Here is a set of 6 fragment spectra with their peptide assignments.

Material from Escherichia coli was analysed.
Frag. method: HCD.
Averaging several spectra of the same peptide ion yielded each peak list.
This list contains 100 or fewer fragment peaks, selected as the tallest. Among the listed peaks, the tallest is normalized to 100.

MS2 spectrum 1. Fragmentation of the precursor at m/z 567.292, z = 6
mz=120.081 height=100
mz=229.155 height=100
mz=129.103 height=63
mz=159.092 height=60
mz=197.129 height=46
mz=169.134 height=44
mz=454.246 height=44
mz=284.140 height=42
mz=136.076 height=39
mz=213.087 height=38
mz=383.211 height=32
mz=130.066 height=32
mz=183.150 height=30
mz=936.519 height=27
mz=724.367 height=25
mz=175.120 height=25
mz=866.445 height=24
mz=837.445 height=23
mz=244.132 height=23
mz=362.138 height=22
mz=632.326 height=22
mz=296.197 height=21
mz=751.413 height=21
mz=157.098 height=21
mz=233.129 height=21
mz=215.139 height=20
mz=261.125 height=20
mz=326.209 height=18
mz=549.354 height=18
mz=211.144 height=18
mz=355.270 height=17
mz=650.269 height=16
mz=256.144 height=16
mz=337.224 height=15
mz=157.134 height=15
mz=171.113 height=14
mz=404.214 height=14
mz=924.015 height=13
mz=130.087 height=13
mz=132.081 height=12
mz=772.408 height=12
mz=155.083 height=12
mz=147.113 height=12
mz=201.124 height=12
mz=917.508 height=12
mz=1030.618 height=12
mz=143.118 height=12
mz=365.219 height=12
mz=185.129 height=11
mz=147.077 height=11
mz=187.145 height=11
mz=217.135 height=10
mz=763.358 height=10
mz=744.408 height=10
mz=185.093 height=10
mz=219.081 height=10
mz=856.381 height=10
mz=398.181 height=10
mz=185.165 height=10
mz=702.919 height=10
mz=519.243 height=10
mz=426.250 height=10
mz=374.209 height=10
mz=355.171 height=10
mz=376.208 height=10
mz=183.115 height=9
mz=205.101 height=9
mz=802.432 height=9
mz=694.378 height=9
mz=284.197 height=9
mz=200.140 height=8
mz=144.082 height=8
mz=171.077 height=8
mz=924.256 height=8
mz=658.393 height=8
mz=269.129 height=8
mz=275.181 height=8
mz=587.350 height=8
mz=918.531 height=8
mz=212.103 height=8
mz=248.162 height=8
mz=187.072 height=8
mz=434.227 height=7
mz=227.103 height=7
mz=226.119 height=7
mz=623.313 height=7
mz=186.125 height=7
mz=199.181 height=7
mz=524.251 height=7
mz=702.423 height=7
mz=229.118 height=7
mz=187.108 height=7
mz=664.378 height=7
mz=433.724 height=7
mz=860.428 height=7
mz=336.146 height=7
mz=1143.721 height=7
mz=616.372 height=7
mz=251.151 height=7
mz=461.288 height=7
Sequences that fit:
* LGIVKPWNSTWFANTKEFADNLDSDFKVR, 90%
Calculated mass: 3397.7095 Da
Bonds covered: 8 of 28
From protein: Small ribosomal subunit protein uS3 (rpsC, P0A7V3)
Peak annotations: [(175.120, "y1"), (549.354, "y4"), (275.181, "y4 2+"), (664.378, "y5"), (751.413, "y6"), (376.208, "y6 2+"), (866.445, "y7"), (433.724, "y7 2+"), (519.243, "y13 3+"), (171.113, "b2"), (284.197, "b3"), (296.197, "b6-NH3 2+"), (143.118, "a2"), (398.181, "int(PWN)"), (120.081, "imm(F)"), (159.092, "imm(W)"), (434.227, "y7 2+ 13C")]

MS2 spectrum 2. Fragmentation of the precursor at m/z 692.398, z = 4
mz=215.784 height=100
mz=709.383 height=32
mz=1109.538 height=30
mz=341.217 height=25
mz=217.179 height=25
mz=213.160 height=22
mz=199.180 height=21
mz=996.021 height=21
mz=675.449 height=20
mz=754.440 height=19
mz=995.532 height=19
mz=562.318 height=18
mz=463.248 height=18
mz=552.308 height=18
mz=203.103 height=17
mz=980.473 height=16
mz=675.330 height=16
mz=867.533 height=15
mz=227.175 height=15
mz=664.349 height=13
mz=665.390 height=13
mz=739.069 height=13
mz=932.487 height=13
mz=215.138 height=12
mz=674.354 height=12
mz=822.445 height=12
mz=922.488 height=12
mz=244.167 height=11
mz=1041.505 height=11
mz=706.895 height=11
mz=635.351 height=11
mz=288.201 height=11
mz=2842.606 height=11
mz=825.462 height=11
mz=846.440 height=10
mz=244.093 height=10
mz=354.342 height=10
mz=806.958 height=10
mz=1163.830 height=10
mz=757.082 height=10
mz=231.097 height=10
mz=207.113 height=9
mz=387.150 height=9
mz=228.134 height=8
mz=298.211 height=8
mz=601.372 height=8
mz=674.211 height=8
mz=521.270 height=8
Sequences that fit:
* LIAYPIAVEALSLIYN[+0.9840]KDLLPNPPK, 90%
Calculated mass: 2765.5619 Da
Bonds covered: 9 of 24
From protein: Maltose/maltodextrin-binding periplasmic protein (malE, P0AEX9)
Peak annotations: [(244.167, "y2"), (341.217, "y3"), (228.134, "y4 2+"), (552.308, "y5"), (665.390, "y6"), (706.895, "y12 2+"), (806.958, "y14 2+"), (227.175, "b2"), (298.211, "b3"), (754.440, "y13-H2O 2+"), (199.180, "a2")]

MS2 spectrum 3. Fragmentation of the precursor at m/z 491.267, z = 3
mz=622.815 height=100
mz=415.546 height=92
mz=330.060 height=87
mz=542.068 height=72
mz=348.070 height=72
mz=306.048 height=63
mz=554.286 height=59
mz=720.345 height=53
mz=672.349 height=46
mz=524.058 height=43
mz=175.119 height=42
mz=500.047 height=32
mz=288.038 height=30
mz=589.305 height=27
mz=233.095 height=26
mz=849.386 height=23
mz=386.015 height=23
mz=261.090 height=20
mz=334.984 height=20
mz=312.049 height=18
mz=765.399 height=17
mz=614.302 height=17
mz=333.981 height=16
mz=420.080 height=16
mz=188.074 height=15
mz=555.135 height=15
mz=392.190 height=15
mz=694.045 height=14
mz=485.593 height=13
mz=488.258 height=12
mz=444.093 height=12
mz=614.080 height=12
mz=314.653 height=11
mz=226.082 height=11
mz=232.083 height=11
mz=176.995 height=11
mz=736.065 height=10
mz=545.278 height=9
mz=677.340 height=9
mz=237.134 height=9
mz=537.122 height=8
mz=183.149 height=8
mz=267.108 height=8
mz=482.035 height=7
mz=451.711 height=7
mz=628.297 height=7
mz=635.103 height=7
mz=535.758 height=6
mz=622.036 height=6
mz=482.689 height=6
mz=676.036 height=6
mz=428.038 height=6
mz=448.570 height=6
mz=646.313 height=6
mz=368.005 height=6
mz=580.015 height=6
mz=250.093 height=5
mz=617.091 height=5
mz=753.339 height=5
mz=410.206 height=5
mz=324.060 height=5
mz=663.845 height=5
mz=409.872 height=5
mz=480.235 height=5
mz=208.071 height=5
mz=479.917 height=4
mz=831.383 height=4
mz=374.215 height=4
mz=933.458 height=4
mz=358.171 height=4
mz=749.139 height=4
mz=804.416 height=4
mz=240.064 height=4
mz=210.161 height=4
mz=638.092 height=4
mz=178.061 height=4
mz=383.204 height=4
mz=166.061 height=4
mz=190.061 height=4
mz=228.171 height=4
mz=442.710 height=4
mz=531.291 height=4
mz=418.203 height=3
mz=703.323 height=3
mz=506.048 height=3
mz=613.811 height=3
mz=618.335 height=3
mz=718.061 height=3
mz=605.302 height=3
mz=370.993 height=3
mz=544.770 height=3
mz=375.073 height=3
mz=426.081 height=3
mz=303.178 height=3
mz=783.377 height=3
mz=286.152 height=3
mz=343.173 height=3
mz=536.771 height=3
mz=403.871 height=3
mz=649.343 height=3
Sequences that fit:
* KVHEGRPHIQDR, 99%
Calculated mass: 1470.7804 Da
Bonds covered: 7 of 11
From protein: Carbamoyl phosphate synthase large chain (carB, P00968)
Peak annotations: [(175.119, "y1"), (418.203, "y3"), (531.291, "y4"), (765.399, "y6"), (383.204, "y6 2+"), (554.286, "y9 2+"), (622.815, "y10 2+"), (415.546, "y10 3+"), (672.349, "y11 2+"), (448.570, "y11 3+"), (228.171, "b2"), (649.343, "b11 2+"), (545.278, "y9-H2O 2+"), (613.811, "y10-H2O 2+"), (614.302, "y10-NH3 2+"), (210.161, "b2-H2O"), (485.593, "prec-NH3 3+"), (343.173, "int(EGR)"), (480.235, "int(HEGR)")]

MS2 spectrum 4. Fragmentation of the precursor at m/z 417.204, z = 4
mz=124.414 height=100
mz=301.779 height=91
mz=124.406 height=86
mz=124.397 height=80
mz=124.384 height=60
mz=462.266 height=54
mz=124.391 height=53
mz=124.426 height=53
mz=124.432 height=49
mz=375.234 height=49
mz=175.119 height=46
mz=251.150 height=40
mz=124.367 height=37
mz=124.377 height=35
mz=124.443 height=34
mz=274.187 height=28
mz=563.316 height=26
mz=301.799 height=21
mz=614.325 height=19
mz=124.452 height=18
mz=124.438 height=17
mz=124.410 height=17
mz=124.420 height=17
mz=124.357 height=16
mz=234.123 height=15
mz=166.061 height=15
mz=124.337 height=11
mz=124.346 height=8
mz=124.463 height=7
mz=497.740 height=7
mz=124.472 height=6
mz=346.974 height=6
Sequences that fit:
* LHADHEQNASTSTVR, 90%
Calculated mass: 1664.7867 Da
Bonds covered: 6 of 14
From protein: Citrate synthase (gltA, P0ABH7)
Peak annotations: [(175.119, "y1"), (274.187, "y2"), (375.234, "y3"), (462.266, "y4"), (563.316, "y5"), (251.150, "b2")]

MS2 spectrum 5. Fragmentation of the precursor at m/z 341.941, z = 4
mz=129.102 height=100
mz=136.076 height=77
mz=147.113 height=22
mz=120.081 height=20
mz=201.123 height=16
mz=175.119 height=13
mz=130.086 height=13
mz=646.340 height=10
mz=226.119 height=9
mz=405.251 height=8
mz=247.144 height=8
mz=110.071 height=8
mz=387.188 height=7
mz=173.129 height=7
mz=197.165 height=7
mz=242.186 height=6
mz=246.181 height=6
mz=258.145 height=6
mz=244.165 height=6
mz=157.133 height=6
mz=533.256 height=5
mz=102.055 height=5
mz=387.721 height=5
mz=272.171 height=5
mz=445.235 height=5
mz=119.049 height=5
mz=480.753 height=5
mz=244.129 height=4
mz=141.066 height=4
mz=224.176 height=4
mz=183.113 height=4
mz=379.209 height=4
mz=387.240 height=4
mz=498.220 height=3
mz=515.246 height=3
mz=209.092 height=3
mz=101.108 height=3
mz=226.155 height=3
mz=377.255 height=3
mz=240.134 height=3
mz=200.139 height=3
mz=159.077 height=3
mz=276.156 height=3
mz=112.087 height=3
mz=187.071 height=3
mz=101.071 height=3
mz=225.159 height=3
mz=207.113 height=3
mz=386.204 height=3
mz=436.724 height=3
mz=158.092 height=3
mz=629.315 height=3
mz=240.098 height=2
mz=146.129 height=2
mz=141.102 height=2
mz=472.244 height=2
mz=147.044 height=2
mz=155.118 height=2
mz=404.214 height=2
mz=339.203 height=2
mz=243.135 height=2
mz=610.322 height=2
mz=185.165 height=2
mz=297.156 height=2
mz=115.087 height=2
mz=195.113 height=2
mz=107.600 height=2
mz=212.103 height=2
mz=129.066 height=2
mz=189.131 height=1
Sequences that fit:
* KIYADKLEQEK, 99%
Calculated mass: 1363.7347 Da
Bonds covered: 9 of 10
From protein: 2-oxoglutarate dehydrogenase E1 component (sucA, P0AFG3)
Peak annotations: [(147.113, "y1"), (276.156, "y2"), (404.214, "y3"), (533.256, "y4"), (646.340, "y5"), (387.721, "y6 2+"), (445.235, "y7 2+"), (297.156, "y7 3+"), (480.753, "y8 2+"), (242.186, "b2"), (405.251, "b3"), (129.102, "y1-H2O"), (130.086, "y1-NH3"), (258.145, "y2-H2O"), (386.204, "y3-H2O"), (387.188, "y3-NH3"), (515.246, "y4-H2O"), (629.315, "y5-NH3"), (379.209, "y6-NH3 2+"), (436.724, "y7-NH3 2+"), (472.244, "y8-NH3 2+"), (224.176, "b2-H2O"), (225.159, "b2-NH3"), (387.240, "b3-H2O"), (101.108, "a1"), (377.255, "a3"), (159.077, "int(AD-CO)"), (187.071, "int(AD)"), (243.135, "int(LE)"), (244.129, "int(DK)"), (101.071, "imm(Q)"), (102.055, "imm(E)"), (136.076, "imm(Y)")]

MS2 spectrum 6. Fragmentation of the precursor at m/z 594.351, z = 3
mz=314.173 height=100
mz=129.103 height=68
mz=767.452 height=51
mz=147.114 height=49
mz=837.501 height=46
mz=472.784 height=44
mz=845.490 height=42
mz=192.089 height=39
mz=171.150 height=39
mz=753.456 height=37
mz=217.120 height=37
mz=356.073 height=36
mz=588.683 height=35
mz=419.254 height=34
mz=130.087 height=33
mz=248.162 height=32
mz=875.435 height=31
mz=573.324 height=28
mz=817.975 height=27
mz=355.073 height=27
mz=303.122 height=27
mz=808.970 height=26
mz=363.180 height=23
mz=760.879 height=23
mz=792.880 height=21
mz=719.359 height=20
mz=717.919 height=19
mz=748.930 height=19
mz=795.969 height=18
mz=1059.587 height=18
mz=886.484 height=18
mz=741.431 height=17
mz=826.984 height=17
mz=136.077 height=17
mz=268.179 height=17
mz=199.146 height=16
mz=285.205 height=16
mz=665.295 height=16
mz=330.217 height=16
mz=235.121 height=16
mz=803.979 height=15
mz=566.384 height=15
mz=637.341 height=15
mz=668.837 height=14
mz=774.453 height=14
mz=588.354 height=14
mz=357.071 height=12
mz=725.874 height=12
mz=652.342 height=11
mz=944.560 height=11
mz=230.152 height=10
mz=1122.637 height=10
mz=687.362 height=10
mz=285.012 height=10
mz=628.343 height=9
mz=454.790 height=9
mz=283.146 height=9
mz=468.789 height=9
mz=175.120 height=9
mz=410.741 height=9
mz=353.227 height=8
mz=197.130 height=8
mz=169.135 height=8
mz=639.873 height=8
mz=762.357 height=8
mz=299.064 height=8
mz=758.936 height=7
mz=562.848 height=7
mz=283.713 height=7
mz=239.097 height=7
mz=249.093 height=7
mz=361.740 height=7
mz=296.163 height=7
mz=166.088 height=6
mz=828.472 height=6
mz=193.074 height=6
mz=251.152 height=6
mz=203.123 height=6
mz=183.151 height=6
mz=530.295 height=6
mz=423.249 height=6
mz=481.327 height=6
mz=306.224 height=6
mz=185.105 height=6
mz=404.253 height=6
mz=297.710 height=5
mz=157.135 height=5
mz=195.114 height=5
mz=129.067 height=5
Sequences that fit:
* KRPVLQDVADRVGVTK, 99%
Calculated mass: 1780.0319 Da
Bonds covered: 14 of 15
From protein: HTH-type transcriptional regulator GntR (gntR, P0ACP5)
Peak annotations: [(147.114, "y1"), (248.162, "y2"), (404.253, "y4"), (330.217, "y6 2+"), (774.453, "y7"), (845.490, "y8"), (423.249, "y8 2+"), (944.560, "y9"), (472.784, "y9 2+"), (1059.587, "y10"), (530.295, "y10 2+"), (748.930, "y14 2+"), (826.984, "y15 2+"), (285.205, "b2"), (481.327, "b4"), (297.710, "b5 2+"), (361.740, "b6 2+"), (837.501, "b7"), (419.254, "b7 2+"), (468.789, "b8 2+"), (1122.637, "b10"), (639.873, "b11 2+"), (717.919, "b13 2+"), (767.452, "b14 2+"), (817.975, "b15 2+"), (129.103, "y1-H2O"), (130.087, "y1-NH3"), (230.152, "y2-H2O"), (268.179, "b2-NH3"), (353.227, "b6-NH3 2+"), (410.741, "b7-NH3 2+"), (758.936, "b14-NH3 2+"), (808.970, "b15-H2O 2+"), (588.354, "prec-H2O 3+"), (588.683, "prec-NH3 3+"), (169.135, "int(PV-CO)"), (197.130, "int(PV)")]